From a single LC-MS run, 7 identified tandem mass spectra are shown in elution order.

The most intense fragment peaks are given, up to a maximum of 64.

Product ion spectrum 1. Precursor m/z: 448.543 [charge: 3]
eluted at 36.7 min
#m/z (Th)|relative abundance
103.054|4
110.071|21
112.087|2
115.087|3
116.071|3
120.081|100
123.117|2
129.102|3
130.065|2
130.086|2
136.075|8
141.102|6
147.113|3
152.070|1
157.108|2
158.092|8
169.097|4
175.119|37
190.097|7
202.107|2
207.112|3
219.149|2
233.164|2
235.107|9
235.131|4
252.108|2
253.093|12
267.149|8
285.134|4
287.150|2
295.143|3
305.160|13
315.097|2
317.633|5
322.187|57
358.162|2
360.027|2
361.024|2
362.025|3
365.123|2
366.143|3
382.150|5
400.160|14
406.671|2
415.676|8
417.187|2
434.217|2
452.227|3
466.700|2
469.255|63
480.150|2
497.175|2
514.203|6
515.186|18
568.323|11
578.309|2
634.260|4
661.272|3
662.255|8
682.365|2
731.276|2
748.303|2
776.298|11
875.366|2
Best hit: DFHN(+0.98)FNVFFR (very likely)
Calculated monoisotopic mass: 1342.6095 Da
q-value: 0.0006
Residues whose order the peaks leave open: D1-H3
Fragment matches: 110.07 -> imm(H), 112.09 -> imm(R-NH3), 120.08 -> imm(F), 157.11 -> y1-H2O+, 158.09 -> y1-NH3+, 175.12 -> y1+, 235.11 -> a2+, 235.13 -> y3++, 253.09 -> int. HN(+0.98), 267.15 -> int. FF-CO, 285.13 -> int. FH, 295.14 -> int. FF, 305.16 -> y2-NH3+, 322.19 -> y2+, 382.15 -> b3-H2O+, 400.16 -> b3+, 452.23 -> y3-NH3+, 469.26 -> y3+, 497.18 -> b4-H2O+, 514.20 -> int. HN(+0.98)FN, 515.19 -> b4+, 568.32 -> y4+, 634.26 -> a5+, 662.26 -> b5+, 682.37 -> y5+, 748.30 -> a6+, 776.30 -> b6+, 875.37 -> b7+

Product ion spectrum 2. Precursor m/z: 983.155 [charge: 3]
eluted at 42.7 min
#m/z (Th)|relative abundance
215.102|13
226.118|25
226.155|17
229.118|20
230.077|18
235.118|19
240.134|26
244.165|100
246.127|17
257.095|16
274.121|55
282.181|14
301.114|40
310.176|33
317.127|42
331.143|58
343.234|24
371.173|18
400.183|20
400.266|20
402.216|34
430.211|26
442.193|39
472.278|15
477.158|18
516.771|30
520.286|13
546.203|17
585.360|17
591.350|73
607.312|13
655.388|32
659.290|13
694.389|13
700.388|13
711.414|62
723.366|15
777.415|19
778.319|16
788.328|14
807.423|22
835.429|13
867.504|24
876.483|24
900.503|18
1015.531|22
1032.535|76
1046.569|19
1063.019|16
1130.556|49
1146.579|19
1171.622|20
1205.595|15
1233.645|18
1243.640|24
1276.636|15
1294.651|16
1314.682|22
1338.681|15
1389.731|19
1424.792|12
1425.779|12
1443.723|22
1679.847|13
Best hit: SKDLYGIVN(+0.98)GIDYDVFNPQTDPAIYK as its M+1 isotope (very likely)
Calculated monoisotopic mass: 2945.4335 Da
Residues whose order the peaks leave open: S1-Y5, G6-I7, N9-D12, Y13-F16, P18-Q19, T20-D21, P22-I24, Y25-K26
Fragment matches: 282.18 -> int. PAI, 310.18 -> y2+, 442.19 -> int. PQTD, 516.77 -> y9++, 591.35 -> y5+, 607.31 -> b5+, 777.42 -> b7+, 807.42 -> y7+, 876.48 -> b8+, 1032.54 -> y9+, 1146.58 -> y10+, 1276.64 -> b12+

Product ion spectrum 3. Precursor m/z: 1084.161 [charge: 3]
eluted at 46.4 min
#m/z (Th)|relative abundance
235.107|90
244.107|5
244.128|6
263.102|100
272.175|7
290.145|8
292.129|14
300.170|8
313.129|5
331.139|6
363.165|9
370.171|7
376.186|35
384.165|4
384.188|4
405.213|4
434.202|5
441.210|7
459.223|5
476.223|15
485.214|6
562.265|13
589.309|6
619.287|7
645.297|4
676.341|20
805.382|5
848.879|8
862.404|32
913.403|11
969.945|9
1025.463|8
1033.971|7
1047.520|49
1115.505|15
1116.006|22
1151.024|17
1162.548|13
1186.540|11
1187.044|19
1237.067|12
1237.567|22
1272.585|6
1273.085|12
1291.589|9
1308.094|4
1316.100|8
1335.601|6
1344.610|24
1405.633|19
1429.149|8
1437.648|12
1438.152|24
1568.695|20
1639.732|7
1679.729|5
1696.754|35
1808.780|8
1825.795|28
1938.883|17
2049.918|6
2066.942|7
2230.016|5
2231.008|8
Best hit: DFIWGSATAAYQIEGAYNEDGKGESIWDR as its M+1 isotope (near certain)
Calculated monoisotopic mass: 3248.4687 Da
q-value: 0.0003
Residues whose order the peaks leave open: D1-F2, G21-K22, D28-R29
Fragment matches: 235.11 -> a2+, 244.11 -> int. WG, 244.13 -> int. ATA, 263.10 -> b2+, 272.18 -> int. IW-CO, 290.15 -> y2+, 292.13 -> int. YQ, 300.17 -> int. IW, 313.13 -> int. WGS-H2O, 331.14 -> int. WGS, 363.17 -> int. AYQ, 376.19 -> b3+, 405.21 -> int. YQI, 434.20 -> int. AAYQ, 476.22 -> y3+, 562.27 -> b4+, 589.31 -> y4+, 619.29 -> b5+, 676.34 -> y5+, 805.38 -> y6+, 848.88 -> y15++, 862.40 -> y7+, 913.40 -> y16++, 969.95 -> y17++, 1025.46 -> y18-NH3++, 1033.97 -> y18++, 1047.52 -> y9+, 1115.51 -> y19++, 1116.01 -> y19++ iso1, 1151.02 -> y20++, 1162.55 -> y10+, 1186.54 -> y21++, 1187.04 -> y21++ iso1, 1237.07 -> y22++, 1237.57 -> y22++ iso1, 1272.59 -> y23++, 1273.09 -> y23++ iso1, 1291.59 -> y11+, 1316.10 -> y24++, 1335.60 -> y25-H2O++, 1344.61 -> y25++, 1405.63 -> y12+, 1429.15 -> y26-NH3++, 1437.65 -> y26++, 1438.15 -> y26++ iso1, 1568.70 -> y13+, 1639.73 -> y14+, 1679.73 -> y15-NH3+, 1696.75 -> y15+, 1808.78 -> y16-NH3+, 1825.80 -> y16+, 1938.88 -> y17+, 2049.92 -> y18-NH3+, 2066.94 -> y18+, 2230.02 -> y19+, 2231.01 -> y19+ iso1

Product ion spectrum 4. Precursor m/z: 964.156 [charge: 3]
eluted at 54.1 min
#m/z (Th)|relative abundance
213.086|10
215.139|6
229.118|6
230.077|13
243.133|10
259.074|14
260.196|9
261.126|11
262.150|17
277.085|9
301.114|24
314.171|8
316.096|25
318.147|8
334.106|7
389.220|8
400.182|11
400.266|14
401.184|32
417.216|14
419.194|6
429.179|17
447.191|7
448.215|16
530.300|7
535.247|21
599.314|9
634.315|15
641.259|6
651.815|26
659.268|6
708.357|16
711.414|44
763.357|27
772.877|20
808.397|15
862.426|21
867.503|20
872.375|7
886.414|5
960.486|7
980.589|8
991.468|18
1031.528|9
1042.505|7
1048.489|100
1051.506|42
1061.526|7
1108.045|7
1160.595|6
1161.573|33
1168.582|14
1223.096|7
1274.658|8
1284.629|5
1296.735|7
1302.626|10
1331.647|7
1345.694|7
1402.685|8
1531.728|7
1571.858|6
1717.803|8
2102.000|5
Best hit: IM(+15.99)GVIDKGDVEELEALLGEVEVSGESR as its M+1 isotope (near certain)
Calculated monoisotopic mass: 2888.4325 Da
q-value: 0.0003
Residues whose order the peaks leave open: I1-M2, D6-E12, G24-E25, S26-R27
Fragment matches: 215.14 -> int. EL-CO, 229.12 -> int. ID, 243.13 -> int. EL, 261.13 -> b2+, 262.15 -> y2+, 314.17 -> int. LEA, 318.15 -> b3+, 389.22 -> a4+, 417.22 -> b4+, 448.22 -> y4+, 530.30 -> b5+, 535.25 -> y5+, 634.32 -> y6+, 651.82 -> b12++, 708.36 -> b13++, 763.36 -> y7+, 772.88 -> b14++, 808.40 -> b15++, 862.43 -> y8+, 991.47 -> y9+, 1048.49 -> y10+, 1161.57 -> y11+, 1274.66 -> y12+, 1302.63 -> b12+, 1345.69 -> y13+

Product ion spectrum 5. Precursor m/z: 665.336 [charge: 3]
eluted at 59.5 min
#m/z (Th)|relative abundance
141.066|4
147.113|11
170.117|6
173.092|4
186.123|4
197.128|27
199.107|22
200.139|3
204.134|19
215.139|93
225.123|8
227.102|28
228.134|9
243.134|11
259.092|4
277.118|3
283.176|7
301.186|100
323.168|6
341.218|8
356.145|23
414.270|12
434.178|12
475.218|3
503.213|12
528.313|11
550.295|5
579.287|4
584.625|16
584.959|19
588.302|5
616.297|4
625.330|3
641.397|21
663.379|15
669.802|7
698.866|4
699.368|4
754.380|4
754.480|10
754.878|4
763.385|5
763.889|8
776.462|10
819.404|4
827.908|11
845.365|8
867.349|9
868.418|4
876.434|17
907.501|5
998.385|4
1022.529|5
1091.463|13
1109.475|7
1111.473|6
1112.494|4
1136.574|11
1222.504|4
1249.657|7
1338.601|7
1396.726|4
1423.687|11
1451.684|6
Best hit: ELPEEFLNDMILNLPGK with a sodium ion in place of a proton (+21.982 Da) (unlocalised) (very likely)
Fragment matches: 147.11 -> y1+, 186.12 -> y2-H2O+, 199.11 -> int. PE-CO, 200.14 -> int. LN-CO, 204.13 -> y2+, 215.14 -> a2+, 225.12 -> b2-H2O+, 227.10 -> int. PE, 228.13 -> int. LN, 243.13 -> b2+, 259.09 -> int. EE, 277.12 -> int. EF, 283.18 -> y3-H2O+, 301.19 -> y3+, 341.22 -> int. ILN, 356.15 -> int. PEE, 414.27 -> y4+, 503.21 -> int. PEEF, 528.31 -> y5+, 584.63 -> y15+++, 584.96 -> y15+++ iso1, 616.30 -> int. PEEFL, 625.33 -> y11++, 641.40 -> y6+, 698.87 -> y12++, 699.37 -> y12++ iso1, 754.38 -> y13-H2O++, 754.48 -> y7+, 754.88 -> y13-NH3++, 763.39 -> y13++, 763.89 -> y13++ iso1, 827.91 -> y14++, 876.43 -> y15++, 1022.53 -> y9+, 1091.46 -> b9-H2O+, 1109.48 -> b9+, 1136.57 -> y10+, 1222.50 -> b10-H2O+, 1249.66 -> y11+, 1396.73 -> y12+

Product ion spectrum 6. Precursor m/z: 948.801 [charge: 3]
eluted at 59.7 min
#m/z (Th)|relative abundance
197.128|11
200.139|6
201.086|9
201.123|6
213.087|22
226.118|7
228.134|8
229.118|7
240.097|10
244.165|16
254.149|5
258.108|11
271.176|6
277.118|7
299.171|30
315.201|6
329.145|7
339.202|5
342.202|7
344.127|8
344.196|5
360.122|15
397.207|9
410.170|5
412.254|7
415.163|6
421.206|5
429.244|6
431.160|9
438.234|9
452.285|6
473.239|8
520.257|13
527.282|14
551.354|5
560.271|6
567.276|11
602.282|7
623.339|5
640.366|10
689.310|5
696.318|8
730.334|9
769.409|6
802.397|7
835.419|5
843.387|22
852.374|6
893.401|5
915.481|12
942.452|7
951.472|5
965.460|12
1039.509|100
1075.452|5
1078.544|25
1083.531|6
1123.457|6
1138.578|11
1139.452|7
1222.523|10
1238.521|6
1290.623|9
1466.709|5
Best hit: ANILDIEAQDFFAEQVPVFEEQYK as its M+1 isotope (near certain)
Calculated monoisotopic mass: 2842.3701 Da
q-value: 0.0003
Residues whose order the peaks leave open: A1-I3, A8-D10, A13-Q15, Q22-K24
Fragment matches: 197.13 -> int. VP, 200.14 -> int. NI-CO, 201.09 -> int. EA, 201.12 -> int. LD-CO, 228.13 -> int. NI, 229.12 -> int. LD, 240.10 -> int. EQ-H2O, 258.11 -> int. EQ, 271.18 -> a3+, 277.12 -> int. FE, 299.17 -> b3+, 329.15 -> int. EAQ, 342.20 -> int. ILD, 344.20 -> int. PVF, 410.17 -> int. DFF, 412.25 -> b4+, 421.21 -> y3-NH3+, 438.23 -> y3+, 473.24 -> int. PVFE, 520.26 -> y8++, 527.28 -> b5+, 567.28 -> y4+, 602.28 -> int. PVFEE, 623.34 -> b6-NH3+, 640.37 -> b6+, 696.32 -> y5+, 730.33 -> int. PVFEEQ, 769.41 -> b7+, 843.39 -> y6+, 942.45 -> y7+, 951.47 -> b9-NH3+, 1039.51 -> y8+, 1083.53 -> b10+, 1138.58 -> y9+, 1466.71 -> y12+

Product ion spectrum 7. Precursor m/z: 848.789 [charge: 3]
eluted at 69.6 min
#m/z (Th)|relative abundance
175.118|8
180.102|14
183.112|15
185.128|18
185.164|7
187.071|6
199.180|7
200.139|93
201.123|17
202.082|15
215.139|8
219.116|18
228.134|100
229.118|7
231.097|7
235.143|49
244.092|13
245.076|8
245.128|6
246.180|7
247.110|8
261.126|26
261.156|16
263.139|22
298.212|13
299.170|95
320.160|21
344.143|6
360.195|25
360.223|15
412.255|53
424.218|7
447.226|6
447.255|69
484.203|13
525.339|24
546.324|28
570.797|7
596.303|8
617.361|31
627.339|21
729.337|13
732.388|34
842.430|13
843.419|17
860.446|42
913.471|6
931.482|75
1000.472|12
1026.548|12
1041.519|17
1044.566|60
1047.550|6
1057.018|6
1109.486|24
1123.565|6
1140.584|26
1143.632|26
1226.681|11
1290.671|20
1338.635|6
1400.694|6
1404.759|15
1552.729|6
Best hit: NIALLNSADEVIM(+15.99)VLAQDAVSNVK as its M+1 isotope (near certain)
Calculated monoisotopic mass: 2542.3313 Da
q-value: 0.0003
Residues whose order the peaks leave open: N1-I2, N6-E10, V23-K24
Fragment matches: 185.13 -> int. IA, 187.07 -> int. AD, 200.14 -> a2+, 201.12 -> int. EV-CO, 202.08 -> int. NS, 219.12 -> int. M(+15.99)V-CO, 228.13 -> b2+, 229.12 -> int. EV, 244.09 -> int. QD, 245.08 -> int. DE, 246.18 -> y2+, 247.11 -> int. M(+15.99)V, 261.13 -> int. IM(+15.99), 298.21 -> int. IAL, 299.17 -> b3+, 344.14 -> int. DEV, 360.20 -> int. VIM(+15.99), 360.22 -> y3+, 412.26 -> b4+, 447.26 -> y4+, 525.34 -> b5+, 546.32 -> y5+, 617.36 -> y6+, 732.39 -> y7+, 842.43 -> y8-H2O+, 843.42 -> y8-NH3+, 860.45 -> y8+, 913.47 -> y9-H2O+, 931.48 -> y9+, 1026.55 -> y10-H2O+, 1041.52 -> b10+, 1044.57 -> y10+, 1123.57 -> b11-NH3+, 1140.58 -> b11+, 1143.63 -> y11+, 1290.67 -> y12+, 1400.69 -> b13+

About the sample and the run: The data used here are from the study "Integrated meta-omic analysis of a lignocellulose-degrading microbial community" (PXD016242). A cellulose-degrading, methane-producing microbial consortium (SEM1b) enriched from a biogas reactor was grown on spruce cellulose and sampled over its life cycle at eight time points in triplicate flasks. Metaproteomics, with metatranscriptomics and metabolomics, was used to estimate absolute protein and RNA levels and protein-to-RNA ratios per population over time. Sample conditions: organism: SEM1b microbial consortium (Ruminiclostridium thermocellum, Coprothermobacter proteolyticus, Methanothermobacter thermautotrophicus and others); material: cells from culture; medium: spruce cellulose medium; time: 18 h. The proteins were cleaved with trypsin. How were the spectra acquired? On Q Exactive, using HCD.